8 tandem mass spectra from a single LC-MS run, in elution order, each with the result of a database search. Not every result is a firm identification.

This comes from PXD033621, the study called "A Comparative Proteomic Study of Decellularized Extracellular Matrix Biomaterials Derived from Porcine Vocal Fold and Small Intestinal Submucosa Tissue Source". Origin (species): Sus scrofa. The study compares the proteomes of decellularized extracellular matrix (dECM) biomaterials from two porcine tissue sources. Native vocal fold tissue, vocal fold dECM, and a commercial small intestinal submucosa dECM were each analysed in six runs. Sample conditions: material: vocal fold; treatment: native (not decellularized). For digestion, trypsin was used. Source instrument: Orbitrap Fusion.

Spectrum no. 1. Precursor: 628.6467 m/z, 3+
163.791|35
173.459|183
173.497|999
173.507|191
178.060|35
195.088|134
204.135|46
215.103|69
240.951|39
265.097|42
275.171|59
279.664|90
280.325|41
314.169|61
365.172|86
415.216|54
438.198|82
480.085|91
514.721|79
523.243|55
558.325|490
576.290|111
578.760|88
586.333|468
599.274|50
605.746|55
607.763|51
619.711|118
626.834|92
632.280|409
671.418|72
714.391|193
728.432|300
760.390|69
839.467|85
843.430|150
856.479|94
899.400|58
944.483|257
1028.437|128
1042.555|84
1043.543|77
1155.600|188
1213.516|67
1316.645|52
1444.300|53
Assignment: GHP[Oxidation]GPP[Oxidation]GPP[Oxidation]GEQGLP[Oxidation]GLAGK (confidence 70%)
Annotated peaks: 204.135 (y2), 275.171 (y3), 558.325 (y6), 279.664 (y6²⁺), 671.418 (y7), 728.432 (y8), 856.479 (y9), 1042.555 (y11), 1155.600 (y12), 626.834 (y13²⁺), 760.390 (y16²⁺), 195.088 (b2), 632.280 (b7), 365.172 (b8²⁺), 899.400 (b10), 1028.437 (b11), 514.721 (b11²⁺), 578.760 (b12²⁺), 1213.516 (b13), 839.467 (y9-NH3), 438.198 (internal P[Oxidation]GPP[Oxidation]G)

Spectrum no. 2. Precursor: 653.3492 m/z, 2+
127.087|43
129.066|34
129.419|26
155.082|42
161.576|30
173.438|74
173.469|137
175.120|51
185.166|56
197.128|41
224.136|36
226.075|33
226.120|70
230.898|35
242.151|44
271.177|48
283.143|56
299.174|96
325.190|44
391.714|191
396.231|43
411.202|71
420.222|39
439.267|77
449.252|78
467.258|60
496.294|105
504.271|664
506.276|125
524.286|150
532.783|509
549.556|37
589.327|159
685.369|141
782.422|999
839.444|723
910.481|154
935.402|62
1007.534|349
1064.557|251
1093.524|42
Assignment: GALGPAGPP[Oxidation]GGP[Oxidation]GLR (confidence 70%)
Annotated peaks: 175.120 (y1), 685.369 (y7), 782.422 (y8), 391.714 (y8²⁺), 839.444 (y9), 420.222 (y9²⁺), 910.481 (y10), 1007.534 (y11), 504.271 (y11²⁺), 1064.557 (y12), 532.783 (y12²⁺), 589.327 (y13²⁺), 129.066 (b2), 242.151 (b3), 299.174 (b4), 396.231 (b5), 524.286 (b7), 271.177 (y2-NH3), 449.252 (b6-H2O), 506.276 (b7-H2O), 496.294 (a7), 127.087 (internal GP-CO), 155.082 (internal GP), 226.120 (internal GPA), 283.143 (internal GPAG)

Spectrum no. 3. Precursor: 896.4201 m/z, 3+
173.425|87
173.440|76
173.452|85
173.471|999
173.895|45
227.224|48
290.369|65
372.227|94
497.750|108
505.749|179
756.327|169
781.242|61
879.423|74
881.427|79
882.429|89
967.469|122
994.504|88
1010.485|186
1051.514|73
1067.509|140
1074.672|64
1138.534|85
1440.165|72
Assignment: GAP[Oxidation]GDRGEP[Oxidation]GPPGPAGFAGPP[Oxidation]GADGQPGAK (confidence 25%) / GAP[Oxidation]GDRGEPGPP[Oxidation]GPAGFAGPP[Oxidation]GADGQPGAK (confidence 10%)
Annotated peaks (top candidate): 372.227 (y4), 1010.485 (y11), 505.749 (y11²⁺), 1067.509 (y12), 1138.534 (y13), 881.427 (y20²⁺), 756.327 (b8)

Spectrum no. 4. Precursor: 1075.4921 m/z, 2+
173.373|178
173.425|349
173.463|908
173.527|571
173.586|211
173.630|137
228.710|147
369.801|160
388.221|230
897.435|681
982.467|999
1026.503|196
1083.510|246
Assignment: GEP[Oxidation]GPP[Oxidation]GPAGFAGPP[Oxidation]GADGQP[Oxidation]GAK (confidence 30%)
Annotated peaks: 388.221 (y4), 1026.503 (y11), 1083.510 (y12), 897.435 (y20²⁺), 982.467 (y22²⁺)

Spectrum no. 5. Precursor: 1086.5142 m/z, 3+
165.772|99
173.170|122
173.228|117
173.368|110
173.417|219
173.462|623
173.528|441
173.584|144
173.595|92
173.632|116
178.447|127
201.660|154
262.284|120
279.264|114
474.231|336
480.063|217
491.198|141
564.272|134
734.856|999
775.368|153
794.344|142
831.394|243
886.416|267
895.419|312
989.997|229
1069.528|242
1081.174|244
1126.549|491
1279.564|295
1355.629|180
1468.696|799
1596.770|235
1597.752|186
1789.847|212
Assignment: GPSGP[Oxidation]P[Oxidation]GPDGNKGEP[Oxidation]GVLGAP[Oxidation]GTAGPSGPSGLP[Oxidation]GER (confidence 10%) / GPSGPP[Oxidation]GP[Oxidation]DGNKGEP[Oxidation]GVLGAP[Oxidation]GTAGPSGPSGLP[Oxidation]GER (confidence 10%) / GP[Oxidation]SGPP[Oxidation]GPDGNKGEP[Oxidation]GVLGAP[Oxidation]GTAGPSGPSGLP[Oxidation]GER (confidence 10%)
Annotated peaks (top candidate): 474.231 (y4), 1069.528 (y11), 1126.549 (y12), 1355.629 (y15), 1468.696 (y16), 734.856 (y16²⁺), 1596.770 (y18), 989.997 (y22²⁺), 794.344 (b9), 1279.564 (b14), 831.394 (b18²⁺), 1789.847 (b20), 895.419 (b20²⁺), 886.416 (b20-H2O²⁺)

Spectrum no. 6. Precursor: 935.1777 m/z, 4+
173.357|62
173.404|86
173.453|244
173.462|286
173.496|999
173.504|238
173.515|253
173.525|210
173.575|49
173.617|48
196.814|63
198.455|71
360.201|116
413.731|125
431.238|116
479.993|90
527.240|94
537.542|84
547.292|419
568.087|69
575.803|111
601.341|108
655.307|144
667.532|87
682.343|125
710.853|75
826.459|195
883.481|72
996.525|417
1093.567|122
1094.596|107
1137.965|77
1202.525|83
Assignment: AGDP[Oxidation]GLQGPAGP[Oxidation]P[Oxidation]GEKGEP[Oxidation]GEDGPSGPDGPP[Oxidation]GPQGLAGQR (confidence 15%) / AGDP[Oxidation]GLQGP[Oxidation]AGPP[Oxidation]GEKGEP[Oxidation]GEDGPSGPDGPP[Oxidation]GPQGLAGQR (confidence 15%)
Annotated peaks (top candidate): 360.201 (y3), 431.238 (y4), 601.341 (y6), 826.459 (y8), 413.731 (y8²⁺), 883.481 (y9), 996.525 (y10), 1093.567 (y11), 547.292 (y11²⁺), 575.803 (y12²⁺), 655.307 (b7)

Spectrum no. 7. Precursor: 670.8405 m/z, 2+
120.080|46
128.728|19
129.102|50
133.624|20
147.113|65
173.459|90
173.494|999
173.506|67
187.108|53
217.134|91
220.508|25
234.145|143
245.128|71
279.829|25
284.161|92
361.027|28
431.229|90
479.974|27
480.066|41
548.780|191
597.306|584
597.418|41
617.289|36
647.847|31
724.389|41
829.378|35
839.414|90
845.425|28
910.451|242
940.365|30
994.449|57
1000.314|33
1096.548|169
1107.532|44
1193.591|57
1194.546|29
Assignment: FPK[Carboxymethyl]ADFTEISK (confidence 75%)
Annotated peaks: 147.113 (y1), 234.145 (y2), 724.389 (y6), 839.414 (y7), 910.451 (y8), 1096.548 (y9), 548.780 (y9²⁺), 1193.591 (y10), 597.306 (y10²⁺), 245.128 (b2), 431.229 (b3), 617.289 (b5), 994.449 (b8), 1107.532 (b9), 129.102 (y1-H2O), 217.134 (a2), 284.161 (internal PK[Carboxymethyl]), 120.080 (imm. F)

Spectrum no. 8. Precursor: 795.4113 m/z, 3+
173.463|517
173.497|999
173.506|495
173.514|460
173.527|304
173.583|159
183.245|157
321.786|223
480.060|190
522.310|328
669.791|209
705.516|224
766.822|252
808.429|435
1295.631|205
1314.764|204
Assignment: LGLGFNSISTVDN[Deamidated]GSLANTPHLR (confidence 55%)
Annotated peaks: 522.310 (y4), 808.429 (y7), 1295.631 (y12)